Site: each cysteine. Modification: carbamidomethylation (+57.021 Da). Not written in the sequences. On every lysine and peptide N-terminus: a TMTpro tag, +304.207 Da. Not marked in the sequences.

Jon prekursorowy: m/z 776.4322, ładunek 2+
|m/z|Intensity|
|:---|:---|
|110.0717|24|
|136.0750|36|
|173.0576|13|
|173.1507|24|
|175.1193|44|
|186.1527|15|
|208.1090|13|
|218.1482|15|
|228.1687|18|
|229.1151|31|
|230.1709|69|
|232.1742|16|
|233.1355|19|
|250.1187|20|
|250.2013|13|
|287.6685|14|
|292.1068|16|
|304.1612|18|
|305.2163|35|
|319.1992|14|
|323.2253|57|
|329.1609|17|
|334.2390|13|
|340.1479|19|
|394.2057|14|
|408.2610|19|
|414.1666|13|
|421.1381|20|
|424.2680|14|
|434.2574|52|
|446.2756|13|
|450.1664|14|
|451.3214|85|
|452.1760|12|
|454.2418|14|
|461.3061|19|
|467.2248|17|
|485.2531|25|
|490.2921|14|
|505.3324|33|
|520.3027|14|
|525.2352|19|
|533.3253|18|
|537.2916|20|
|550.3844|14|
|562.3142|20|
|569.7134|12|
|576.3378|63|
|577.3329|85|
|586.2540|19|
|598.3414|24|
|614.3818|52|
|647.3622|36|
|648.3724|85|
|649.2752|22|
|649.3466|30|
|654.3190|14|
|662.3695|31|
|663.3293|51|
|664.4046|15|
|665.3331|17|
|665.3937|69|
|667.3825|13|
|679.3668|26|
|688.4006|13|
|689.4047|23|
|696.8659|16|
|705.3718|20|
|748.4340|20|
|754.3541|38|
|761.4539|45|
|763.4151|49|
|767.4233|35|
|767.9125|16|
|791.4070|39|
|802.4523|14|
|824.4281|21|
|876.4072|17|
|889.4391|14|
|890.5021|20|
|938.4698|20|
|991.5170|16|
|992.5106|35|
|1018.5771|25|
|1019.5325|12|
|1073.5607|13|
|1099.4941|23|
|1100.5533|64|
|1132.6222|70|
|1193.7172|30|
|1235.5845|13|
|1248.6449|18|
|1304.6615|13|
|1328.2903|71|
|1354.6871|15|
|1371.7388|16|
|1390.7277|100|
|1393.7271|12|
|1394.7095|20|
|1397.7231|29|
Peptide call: EVEEFYK, probability 99%
Calculated monoisotopic mass: 1550.8478 Da
Precursor mass error: +1.3 ppm
Backbone bonds with an ion: 6 of 6
Protein match: Cullin-5 (CUL5, Q93034)
Residues: 557-563
Taxon: Homo sapiens
Peak assignments:
m/z 136.0750: immonium Y
m/z 305.2163: whole tag
m/z 434.2574: b1+
m/z 451.3214: y1+
m/z 505.3324: a2+
m/z 533.3253: b2+
m/z 614.3818: y2+
m/z 662.3695: b3+
m/z 761.4539: y3+
m/z 763.4151: a4+
m/z 767.4233: prec-H2O++
m/z 767.9125: prec-NH3++
m/z 791.4070: b4+
m/z 890.5021: y4+
m/z 938.4698: b5+
m/z 1019.5325: y5+

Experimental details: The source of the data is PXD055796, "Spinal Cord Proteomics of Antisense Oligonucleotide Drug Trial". The sample under study is from Homo sapiens. Recorded for this sample: run type: fraction series; material: spinal cord tissue; extract: high-pH reversed-phase peptide fraction; fraction: 56. Protein digestion was performed with trypsin. Note that the data were acquired on Orbitrap Astral with HCD fragmentation.